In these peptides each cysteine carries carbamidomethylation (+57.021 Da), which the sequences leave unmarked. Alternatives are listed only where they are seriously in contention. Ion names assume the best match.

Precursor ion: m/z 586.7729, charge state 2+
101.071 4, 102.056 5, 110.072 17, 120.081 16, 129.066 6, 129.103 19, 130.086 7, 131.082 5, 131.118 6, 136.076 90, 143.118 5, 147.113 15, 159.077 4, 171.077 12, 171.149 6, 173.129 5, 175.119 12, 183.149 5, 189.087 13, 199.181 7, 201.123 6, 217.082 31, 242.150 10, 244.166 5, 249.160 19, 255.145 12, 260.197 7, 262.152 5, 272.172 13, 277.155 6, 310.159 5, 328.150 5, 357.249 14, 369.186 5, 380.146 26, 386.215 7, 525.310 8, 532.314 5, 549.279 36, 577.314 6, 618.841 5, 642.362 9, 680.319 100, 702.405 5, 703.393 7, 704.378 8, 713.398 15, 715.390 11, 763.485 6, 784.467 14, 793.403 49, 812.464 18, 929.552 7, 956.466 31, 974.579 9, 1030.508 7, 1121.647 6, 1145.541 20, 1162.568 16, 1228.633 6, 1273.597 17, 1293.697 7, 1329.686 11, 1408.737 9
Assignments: 175.119: y1 +R; 272.172: y2 +P; 386.215: y3 +N; 549.279: y4 +Y; 680.319: y5 +M; 793.403: y6 +I; 956.466: y7 +Y; 217.082: b2 +TD; 380.146: b3 +Y; 255.145: y2-NH3; 369.186: y3-NH3; 189.087: a2; 249.160: internal YI-CO; 277.155: internal YI; 136.076: imm. Y
Proposed peptides:
  TDYIMYNPR, 99%
Modified residues: none; Error: -1.7 ppm; Explained intensity: 51%; Bonds covered: 7 of 8; From protein: ATP-dependent 6-phosphofructokinase (pfk, O15648); Residues: 56-64

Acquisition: Sampled organism(s): Trypanosoma brucei. Conditions of this sample: material: cells; time: bloodstream form. The proteins had been digested by trypsin. The mass spectrometer was Q Exactive. The software merged each recognised isotope cluster into one peak at charge 1.